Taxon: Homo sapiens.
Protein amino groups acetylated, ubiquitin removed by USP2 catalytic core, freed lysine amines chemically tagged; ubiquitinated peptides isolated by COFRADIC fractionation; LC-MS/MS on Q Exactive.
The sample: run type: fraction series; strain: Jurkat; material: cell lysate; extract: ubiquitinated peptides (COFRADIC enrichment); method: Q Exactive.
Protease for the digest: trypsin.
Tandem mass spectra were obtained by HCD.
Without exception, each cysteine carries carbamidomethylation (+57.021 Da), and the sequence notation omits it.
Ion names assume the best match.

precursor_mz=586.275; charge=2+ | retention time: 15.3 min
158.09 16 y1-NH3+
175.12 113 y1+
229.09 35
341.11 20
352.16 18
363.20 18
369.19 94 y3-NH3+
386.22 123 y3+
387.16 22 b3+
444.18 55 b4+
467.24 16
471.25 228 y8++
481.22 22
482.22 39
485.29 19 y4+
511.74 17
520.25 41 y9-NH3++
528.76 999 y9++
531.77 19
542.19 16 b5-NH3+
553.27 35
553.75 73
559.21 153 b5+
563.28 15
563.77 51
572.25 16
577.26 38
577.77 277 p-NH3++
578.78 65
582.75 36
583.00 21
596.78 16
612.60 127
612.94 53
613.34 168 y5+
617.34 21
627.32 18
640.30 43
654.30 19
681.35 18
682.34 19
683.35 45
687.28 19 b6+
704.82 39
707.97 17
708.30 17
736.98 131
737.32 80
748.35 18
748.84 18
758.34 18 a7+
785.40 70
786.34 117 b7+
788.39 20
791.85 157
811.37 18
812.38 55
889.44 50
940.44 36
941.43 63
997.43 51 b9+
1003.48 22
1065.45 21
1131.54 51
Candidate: N[+0.9840]DRGDQVPNR
ID confidence: 0.99
Could also be: -
Mods: deamidation on N1 | Calculated monoisotopic mass: 1170.5378 Da | Intensity explained: 58% | Backbone bonds with an ion: 8 of 9 | Protein's organism: Homo sapiens | Precursor neutral mass: 1170.535 Da | Order not shown by the fragments: P8-N9